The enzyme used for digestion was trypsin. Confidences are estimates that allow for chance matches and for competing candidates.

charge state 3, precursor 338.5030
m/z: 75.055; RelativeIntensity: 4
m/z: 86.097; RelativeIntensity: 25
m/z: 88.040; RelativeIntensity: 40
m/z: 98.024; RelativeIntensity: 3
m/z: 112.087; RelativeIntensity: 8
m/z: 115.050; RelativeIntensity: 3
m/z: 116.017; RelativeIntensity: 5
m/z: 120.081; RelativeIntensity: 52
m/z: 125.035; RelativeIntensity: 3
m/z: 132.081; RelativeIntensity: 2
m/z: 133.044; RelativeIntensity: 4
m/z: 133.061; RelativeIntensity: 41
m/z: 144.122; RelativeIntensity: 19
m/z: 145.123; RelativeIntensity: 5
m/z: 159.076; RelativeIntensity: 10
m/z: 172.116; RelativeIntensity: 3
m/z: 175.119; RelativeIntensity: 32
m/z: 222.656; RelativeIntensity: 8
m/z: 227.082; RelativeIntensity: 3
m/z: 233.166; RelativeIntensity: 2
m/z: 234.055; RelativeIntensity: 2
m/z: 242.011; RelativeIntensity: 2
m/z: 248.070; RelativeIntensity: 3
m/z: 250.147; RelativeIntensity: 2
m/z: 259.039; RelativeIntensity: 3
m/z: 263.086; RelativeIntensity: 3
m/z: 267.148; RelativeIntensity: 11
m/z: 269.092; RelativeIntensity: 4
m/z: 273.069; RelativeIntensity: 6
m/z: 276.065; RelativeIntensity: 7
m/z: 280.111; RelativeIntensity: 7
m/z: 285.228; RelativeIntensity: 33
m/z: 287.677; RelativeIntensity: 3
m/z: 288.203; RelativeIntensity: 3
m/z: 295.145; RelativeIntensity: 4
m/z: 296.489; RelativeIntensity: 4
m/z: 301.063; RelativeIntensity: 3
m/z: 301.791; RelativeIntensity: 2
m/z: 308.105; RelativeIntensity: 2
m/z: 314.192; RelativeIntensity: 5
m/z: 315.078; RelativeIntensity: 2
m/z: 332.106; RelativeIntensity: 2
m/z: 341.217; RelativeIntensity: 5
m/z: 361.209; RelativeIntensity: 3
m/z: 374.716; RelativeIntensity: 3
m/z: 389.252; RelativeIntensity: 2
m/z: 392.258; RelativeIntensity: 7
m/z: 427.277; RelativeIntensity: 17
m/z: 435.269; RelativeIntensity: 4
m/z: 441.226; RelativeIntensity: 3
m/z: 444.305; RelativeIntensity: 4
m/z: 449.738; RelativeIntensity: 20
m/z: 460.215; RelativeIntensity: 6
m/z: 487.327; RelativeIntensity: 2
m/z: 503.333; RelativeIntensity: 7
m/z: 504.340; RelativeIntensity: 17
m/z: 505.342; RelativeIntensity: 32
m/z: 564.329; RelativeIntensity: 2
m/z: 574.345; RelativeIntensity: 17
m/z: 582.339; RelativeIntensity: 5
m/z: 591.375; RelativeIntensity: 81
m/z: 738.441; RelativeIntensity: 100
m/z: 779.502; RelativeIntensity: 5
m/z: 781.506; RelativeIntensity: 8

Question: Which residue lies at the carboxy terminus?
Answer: Arginine, R.

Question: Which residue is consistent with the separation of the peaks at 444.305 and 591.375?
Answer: For a gap of 147.070, the match is phenylalanine (F), with residue mass 147.068.

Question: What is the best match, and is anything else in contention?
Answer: DC[Carbamidomethyl]FFLRR (prob. 99%)

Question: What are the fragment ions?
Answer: [(738.44, "y5"), (591.38, "y4"), (120.08, "imm F"), (88.04, "a1"), (175.12, "y1"), (86.10, "imm L/I"), (449.74, "y6²⁺"), (574.35, "y4-NH3"), (427.28, "y3-NH3"), (267.15, "int. FF-CO"), (112.09, "imm R-NH3"), (222.66, "y3²⁺"), (280.11, "int. C[Carbamidomethyl]F-CO"), (276.07, "b2"), (314.19, "y2-NH3"), (133.04, "imm C(cam)"), (444.31, "y3"), (295.15, "int. FF"), (248.07, "a2"), (361.21, "y5-NH3²⁺"), (441.23, "y6-NH3²⁺"), (287.68, "y4-NH3²⁺"), (564.33, "int. FFLR"), (308.11, "int. C[Carbamidomethyl]F")]

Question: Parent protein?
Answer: Heterokaryon incompatibility domain-containing protein (SMACR_08522, A0A8S8ZHQ2), residues 170 to 176.

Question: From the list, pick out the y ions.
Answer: y1, y3, y4, y5 and y6.